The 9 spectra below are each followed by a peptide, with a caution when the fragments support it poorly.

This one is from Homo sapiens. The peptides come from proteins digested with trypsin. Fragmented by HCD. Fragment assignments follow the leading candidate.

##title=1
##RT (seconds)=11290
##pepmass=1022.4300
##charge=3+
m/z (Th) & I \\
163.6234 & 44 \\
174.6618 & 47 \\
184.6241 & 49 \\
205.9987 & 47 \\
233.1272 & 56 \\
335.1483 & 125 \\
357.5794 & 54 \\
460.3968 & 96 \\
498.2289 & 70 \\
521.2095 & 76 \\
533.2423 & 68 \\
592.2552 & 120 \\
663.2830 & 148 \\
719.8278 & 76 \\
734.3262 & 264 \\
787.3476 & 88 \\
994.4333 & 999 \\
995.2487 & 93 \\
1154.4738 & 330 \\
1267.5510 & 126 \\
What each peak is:
y2	335.1483
y4	521.2095
y5	592.2552
y6	663.2830
y7	734.3262
b8	787.3476
y9	994.4333
y10	1154.4738
y11	1267.5510
Top hit: SGLDDVEASSSYSN[Deamidated]EQQLC[Carbamidomethyl]PYAAAGEC[Carbamidomethyl]R 45%; alternatively SGLDDVEASSSYSNEQQ[Deamidated]LC[Carbamidomethyl]PYAAAGEC[Carbamidomethyl]R 25%; alternatively SGLDDVEASSSYSNEQ[Deamidated]QLC[Carbamidomethyl]PYAAAGEC[Carbamidomethyl]R 20%
The peaks do not settle the modification site.
Protein: E3 ubiquitin-protein ligase makorin-2 (MKRN2, Q9H000)

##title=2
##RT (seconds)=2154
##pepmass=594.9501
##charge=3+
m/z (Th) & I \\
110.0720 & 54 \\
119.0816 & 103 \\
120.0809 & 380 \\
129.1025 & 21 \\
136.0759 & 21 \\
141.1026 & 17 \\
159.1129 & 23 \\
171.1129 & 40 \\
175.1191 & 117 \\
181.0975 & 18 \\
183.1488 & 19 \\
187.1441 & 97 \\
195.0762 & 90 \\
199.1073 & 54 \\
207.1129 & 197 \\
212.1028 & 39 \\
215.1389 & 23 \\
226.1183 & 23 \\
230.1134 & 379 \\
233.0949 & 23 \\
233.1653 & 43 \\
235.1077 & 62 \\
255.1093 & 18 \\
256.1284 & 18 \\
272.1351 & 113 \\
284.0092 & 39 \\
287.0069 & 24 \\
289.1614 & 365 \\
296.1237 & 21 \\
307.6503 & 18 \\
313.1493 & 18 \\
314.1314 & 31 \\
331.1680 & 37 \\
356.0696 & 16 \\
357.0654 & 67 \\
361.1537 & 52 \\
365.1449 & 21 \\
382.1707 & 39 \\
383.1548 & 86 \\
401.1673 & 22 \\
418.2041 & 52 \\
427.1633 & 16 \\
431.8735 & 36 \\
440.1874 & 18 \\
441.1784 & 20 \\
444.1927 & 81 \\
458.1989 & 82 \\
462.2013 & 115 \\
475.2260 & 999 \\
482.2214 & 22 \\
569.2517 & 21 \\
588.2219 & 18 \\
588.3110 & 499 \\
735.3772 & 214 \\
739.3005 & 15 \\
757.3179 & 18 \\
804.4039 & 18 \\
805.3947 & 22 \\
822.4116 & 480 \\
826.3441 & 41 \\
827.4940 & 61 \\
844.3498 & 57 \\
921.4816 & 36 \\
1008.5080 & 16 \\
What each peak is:
F immonium	120.0809
int. LG	171.1129
y1	175.1191
int. TP-H2O	181.0975
int. TP	199.1073
int. SF-CO	207.1129
b2-H2O	212.1028
b2	230.1134
int. MT	233.0949
int. SF	235.1077
y2-NH3	272.1351
y2	289.1614
b3	361.1537
int. PTN[Deamidated]S	401.1673
y3	418.2041
b4-H2O	444.1927
y4-NH3	458.1989
b4	462.2013
y4	475.2260
y5	588.3110
y6	735.3772
b7-H2O	757.3179
y7-H2O	804.4039
y7	822.4116
b8-H2O	844.3498
y8	921.4816
y9	1008.5080
Top hit: TQMTPTN[Deamidated]SVSFLGENR 99%
Chemical formula: C74H119N21O28S
Calculated mass: 1781.8254 Da
Protein: Aprataxin and PNK-like factor (APLF, Q8IW19)
Order not shown by the fragments: T1-Q2, P5-N7

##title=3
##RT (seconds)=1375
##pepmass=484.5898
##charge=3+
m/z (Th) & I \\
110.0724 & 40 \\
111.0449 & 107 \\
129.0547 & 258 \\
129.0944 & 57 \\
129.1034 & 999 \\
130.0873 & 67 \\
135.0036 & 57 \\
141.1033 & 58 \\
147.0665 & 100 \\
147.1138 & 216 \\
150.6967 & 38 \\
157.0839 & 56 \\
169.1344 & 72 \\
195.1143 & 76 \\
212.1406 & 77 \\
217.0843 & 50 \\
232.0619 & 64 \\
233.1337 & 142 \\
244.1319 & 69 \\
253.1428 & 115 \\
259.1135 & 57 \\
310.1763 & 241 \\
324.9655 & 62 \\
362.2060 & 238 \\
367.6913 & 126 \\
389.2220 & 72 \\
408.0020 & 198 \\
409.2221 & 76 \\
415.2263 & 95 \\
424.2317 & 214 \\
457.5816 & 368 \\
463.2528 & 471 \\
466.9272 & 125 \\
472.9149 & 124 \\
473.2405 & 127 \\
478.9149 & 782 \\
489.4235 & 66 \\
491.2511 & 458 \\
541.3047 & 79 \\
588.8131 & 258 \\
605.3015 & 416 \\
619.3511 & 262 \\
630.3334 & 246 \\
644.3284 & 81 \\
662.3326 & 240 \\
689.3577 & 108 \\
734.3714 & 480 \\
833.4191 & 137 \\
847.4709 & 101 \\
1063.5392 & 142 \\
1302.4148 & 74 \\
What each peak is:
y1-H2O	129.1034
y1-NH3	130.0873
y1	147.1138
b3^2	195.1143
b2-CH4SO	212.1406
int. SE	217.0843
int. DK	244.1319
b2-NH3	259.1135
y6^2	310.1763
y4	362.2060
y7^2	367.6913
b3	389.2220
y8-H2O^2	415.2263
y8^2	424.2317
precursor-CH4SO^3	463.2528
y5-H2O	473.2405
precursor-NH3^3	478.9149
y5	491.2511
b5-CH4SO	541.3047
y11^2	588.8131
b5	605.3015
y6	619.3511
y12-CH4SO^2	630.3334
b12-H2O^2	644.3284
y12^2	662.3326
y7	734.3714
b7	833.4191
y8	847.4709
y10	1063.5392
Top hit: KM[Oxidation]ISEIDKEGTGK 99%
Chemical formula: C60H106N16O23S
Calculated mass: 1450.7337 Da
Protein: Centrin-2 (CETN2, P41208)
Order not shown by the fragments: S4-E5, G10-G12

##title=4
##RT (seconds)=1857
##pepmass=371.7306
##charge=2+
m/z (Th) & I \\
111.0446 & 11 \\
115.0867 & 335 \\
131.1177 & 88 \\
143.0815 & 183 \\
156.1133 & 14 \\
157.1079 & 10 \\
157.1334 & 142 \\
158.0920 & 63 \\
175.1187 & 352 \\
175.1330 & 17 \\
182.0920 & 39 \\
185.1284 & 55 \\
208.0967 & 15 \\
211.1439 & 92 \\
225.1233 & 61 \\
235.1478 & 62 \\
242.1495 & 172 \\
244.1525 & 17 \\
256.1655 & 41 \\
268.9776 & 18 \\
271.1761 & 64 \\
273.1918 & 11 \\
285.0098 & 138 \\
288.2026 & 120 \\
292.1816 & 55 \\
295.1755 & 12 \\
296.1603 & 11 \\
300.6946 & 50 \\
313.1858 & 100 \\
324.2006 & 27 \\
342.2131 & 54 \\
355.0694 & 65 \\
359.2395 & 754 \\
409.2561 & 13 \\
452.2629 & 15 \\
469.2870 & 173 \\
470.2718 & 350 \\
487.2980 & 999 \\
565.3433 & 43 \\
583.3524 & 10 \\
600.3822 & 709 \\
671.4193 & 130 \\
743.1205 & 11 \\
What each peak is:
a2	115.0867
b2	143.0815
y1-H2O	157.1079
int. AL-CO	157.1334
y1-NH3	158.0920
y1	175.1187
int. AL	185.1284
int. LQ	242.1495
y4^2	244.1525
b3	256.1655
y2-NH3	271.1761
y2	288.2026
y5-NH3^2	292.1816
y5^2	300.6946
int. ALQ	313.1858
y3-NH3	342.2131
y3	359.2395
y4-H2O	469.2870
y4-NH3	470.2718
y4	487.2980
y5-NH3	583.3524
y5	600.3822
y6	671.4193
Top hit: AALQALR 35%; alternatively AAIQALR 30%; alternatively AALQAIR 30%
I/L variants: identical fragment masses.

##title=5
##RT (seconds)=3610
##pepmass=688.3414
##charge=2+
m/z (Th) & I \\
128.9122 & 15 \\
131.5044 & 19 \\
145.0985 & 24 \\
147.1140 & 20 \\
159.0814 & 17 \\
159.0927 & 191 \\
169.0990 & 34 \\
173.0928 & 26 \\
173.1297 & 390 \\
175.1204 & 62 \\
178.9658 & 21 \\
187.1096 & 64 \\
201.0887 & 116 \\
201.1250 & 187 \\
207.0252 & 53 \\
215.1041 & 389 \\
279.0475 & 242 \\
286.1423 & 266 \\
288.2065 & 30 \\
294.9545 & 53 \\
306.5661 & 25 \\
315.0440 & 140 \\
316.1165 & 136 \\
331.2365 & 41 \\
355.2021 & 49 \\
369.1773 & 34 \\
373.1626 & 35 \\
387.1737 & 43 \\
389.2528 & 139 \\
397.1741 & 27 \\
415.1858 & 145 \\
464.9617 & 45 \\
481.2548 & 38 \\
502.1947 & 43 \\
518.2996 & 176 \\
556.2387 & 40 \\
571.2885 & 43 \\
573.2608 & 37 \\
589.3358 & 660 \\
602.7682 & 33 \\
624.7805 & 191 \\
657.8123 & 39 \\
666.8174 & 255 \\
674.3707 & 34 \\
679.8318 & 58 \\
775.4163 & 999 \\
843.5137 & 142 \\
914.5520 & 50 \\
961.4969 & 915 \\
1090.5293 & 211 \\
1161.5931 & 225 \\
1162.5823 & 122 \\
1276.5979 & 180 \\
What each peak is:
W immonium	159.0927
int. AE-CO	173.0928
y1	175.1204
a2	187.1096
int. AE	201.0887
b2	215.1041
b3	286.1423
y2	288.2065
int. DAE	316.1165
y3	389.2528
b4-H2O	397.1741
b4	415.1858
y7^2	481.2548
int. DAEW	502.1947
y4	518.2996
y5	589.3358
precursor-NH3^2	679.8318
y6	775.4163
y7	961.4969
y8	1090.5293
y10	1276.5979
Top hit: VDAEWWAETLR 99%
Chemical formula: C63H90N16O19
Calculated mass: 1374.6568 Da
Protein: DNA repair protein complementing XP-C cells (XPC, Q01831)
Order not shown by the fragments: none

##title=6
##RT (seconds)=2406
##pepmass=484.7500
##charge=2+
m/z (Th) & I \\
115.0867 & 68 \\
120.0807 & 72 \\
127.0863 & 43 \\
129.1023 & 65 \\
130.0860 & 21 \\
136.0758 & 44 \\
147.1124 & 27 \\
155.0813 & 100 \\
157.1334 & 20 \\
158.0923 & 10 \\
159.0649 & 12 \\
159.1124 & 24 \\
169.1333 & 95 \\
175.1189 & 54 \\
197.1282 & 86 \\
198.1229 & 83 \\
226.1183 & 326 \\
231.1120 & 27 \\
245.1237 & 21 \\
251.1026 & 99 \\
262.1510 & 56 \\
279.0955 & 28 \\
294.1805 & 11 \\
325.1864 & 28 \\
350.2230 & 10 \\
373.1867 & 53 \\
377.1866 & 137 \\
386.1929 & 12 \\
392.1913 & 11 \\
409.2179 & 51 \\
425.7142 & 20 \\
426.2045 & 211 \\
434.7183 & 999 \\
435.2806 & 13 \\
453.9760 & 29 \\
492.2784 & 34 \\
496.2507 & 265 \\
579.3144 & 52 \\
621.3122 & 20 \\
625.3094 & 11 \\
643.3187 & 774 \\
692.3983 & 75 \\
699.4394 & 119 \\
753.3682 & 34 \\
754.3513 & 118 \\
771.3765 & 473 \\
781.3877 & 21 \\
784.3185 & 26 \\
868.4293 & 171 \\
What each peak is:
F immonium	120.0807
y1-NH3	158.0923
a2	169.1333
y1	175.1189
b2	197.1282
int. PQ-CO	198.1229
int. PQ	226.1183
y2-NH3	245.1237
y2	262.1510
b3	325.1864
int. PQF	373.1867
y6-H2O^2	377.1866
y6^2	386.1929
y3-NH3	392.1913
y3	409.2179
y7-H2O^2	425.7142
y7-NH3^2	426.2045
y7^2	434.7183
y4	496.2507
y5-H2O	625.3094
y5	643.3187
y6-H2O	753.3682
y6-NH3	754.3513
y6	771.3765
y7	868.4293
Top hit: VPQFSFSR via the M+1 peak 90%
Chemical formula: C45H66N12O12
Calculated mass: 966.4923 Da
Protein: Multifunctional protein CAD (CAD, P27708)
Order not shown by the fragments: none

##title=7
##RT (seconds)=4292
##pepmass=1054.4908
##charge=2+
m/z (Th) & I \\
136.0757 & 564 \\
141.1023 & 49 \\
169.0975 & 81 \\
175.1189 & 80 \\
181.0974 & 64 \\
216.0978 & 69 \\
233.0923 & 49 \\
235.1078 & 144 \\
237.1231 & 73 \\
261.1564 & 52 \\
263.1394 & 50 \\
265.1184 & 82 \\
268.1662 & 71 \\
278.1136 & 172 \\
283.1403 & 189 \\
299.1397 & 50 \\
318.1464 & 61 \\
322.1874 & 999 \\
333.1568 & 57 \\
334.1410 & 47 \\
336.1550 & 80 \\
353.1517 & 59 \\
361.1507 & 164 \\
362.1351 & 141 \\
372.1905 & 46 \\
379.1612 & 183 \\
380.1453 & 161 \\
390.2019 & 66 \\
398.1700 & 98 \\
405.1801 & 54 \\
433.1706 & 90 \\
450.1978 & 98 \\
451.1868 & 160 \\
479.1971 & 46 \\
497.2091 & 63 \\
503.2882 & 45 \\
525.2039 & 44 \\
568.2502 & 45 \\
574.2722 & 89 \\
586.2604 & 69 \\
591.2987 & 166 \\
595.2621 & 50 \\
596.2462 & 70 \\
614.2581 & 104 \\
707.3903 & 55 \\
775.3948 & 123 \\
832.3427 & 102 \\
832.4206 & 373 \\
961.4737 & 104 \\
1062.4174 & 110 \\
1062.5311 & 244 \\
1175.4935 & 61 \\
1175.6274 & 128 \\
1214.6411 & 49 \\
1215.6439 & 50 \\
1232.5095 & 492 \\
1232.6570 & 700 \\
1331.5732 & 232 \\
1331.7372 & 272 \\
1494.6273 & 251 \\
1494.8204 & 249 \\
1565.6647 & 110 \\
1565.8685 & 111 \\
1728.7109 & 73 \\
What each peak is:
Y immonium	136.0757
y1	175.1189
b2	278.1136
int. TYA-H2O	318.1464
y2	322.1874
int. TYA	336.1550
b3-H2O	361.1507
b3-NH3	362.1351
b3	379.1612
int. YAY	398.1700
int. NTYA	450.1978
Top hit: YNTYAYVGLTEGPSPGDFR via the M+1 peak 90%
Chemical formula: C96H135N23O31
Calculated mass: 2105.9694 Da
Order not shown by the fragments: Y1-N2, Y4-D17

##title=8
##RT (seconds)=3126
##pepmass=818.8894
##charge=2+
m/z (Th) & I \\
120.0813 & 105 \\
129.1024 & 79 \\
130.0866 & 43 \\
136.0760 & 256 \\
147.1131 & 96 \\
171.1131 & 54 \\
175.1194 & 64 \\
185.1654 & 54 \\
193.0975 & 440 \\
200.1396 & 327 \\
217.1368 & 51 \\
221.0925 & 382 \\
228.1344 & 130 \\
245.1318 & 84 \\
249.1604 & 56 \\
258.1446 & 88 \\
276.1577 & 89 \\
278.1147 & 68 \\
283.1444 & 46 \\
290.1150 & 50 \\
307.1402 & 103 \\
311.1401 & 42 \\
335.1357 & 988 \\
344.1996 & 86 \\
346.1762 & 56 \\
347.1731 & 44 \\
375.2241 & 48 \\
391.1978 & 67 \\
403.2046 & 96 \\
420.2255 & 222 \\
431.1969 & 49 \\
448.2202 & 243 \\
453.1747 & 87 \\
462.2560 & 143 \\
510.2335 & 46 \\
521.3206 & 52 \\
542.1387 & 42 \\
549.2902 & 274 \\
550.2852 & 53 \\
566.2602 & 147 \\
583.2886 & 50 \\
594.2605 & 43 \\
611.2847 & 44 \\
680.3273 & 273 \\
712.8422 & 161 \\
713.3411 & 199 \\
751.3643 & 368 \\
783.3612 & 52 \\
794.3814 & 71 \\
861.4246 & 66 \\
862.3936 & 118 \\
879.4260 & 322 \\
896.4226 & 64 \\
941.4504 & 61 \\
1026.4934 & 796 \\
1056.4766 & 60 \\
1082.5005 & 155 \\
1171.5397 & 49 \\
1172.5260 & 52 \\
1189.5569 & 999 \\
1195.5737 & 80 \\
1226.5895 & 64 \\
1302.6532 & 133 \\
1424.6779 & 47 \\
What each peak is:
F immonium	120.0813
y1-H2O	129.1024
y1-NH3	130.0866
Y immonium	136.0760
y1	147.1131
a2	193.0975
int. NI-CO	200.1396
b2	221.0925
int. NI	228.1344
y2-H2O	258.1446
y2	276.1577
int. YN	278.1147
int. YF-CO	283.1444
int. AMS	290.1150
a3	307.1402
int. YF	311.1401
b3	335.1357
int. FQA	347.1731
y3	375.2241
int. YNI	391.1978
a4	420.2255
b4-NH3	431.1969
b4	448.2202
y4	462.2560
int. YFQA	510.2335
y5	549.2902
a5	583.2886
b5-NH3	594.2605
b5	611.2847
y6	680.3273
y7	751.3643
y8-NH3	862.3936
y8	879.4260
y9	1026.4934
y10-H2O	1171.5397
y10-NH3	1172.5260
y10	1189.5569
y11	1302.6532
Top hit: GYNIYFQAMSSVEK 99%
Chemical formula: C74H109N17O23S
Calculated mass: 1635.7603 Da
Protein: Receptor-type tyrosine-protein phosphatase kappa (PTPRK, Q15262)
Order not shown by the fragments: G1-Y2

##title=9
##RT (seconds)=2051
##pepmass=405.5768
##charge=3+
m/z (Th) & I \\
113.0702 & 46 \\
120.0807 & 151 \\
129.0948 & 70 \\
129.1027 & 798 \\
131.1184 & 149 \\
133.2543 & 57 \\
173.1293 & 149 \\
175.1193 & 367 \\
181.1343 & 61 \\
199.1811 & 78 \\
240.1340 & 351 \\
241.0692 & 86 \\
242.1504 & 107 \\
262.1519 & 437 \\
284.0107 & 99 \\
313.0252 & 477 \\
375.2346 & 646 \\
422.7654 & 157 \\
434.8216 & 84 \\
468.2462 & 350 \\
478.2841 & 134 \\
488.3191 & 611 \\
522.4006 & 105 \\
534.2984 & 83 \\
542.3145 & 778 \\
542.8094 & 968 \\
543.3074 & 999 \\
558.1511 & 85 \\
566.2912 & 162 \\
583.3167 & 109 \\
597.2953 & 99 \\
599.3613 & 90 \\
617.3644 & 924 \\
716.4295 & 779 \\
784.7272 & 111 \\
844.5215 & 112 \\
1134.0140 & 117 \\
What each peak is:
y1	175.1193
b2	242.1504
y2	262.1519
y3	375.2346
y7^2	422.7654
y8-H2O^2	478.2841
y4	488.3191
y9-H2O^2	542.3145
y9-NH3^2	542.8094
y9-NH3^2 13C	543.3074
y5	617.3644
y6	716.4295
y7	844.5215
Top hit: LQEKVELLSR 99%
Chemical formula: C53H95N15O17
Calculated mass: 1213.7030 Da
Protein: E3 ubiquitin-protein ligase BRE1A (RNF20, Q5VTR2)
Order not shown by the fragments: L1-Q2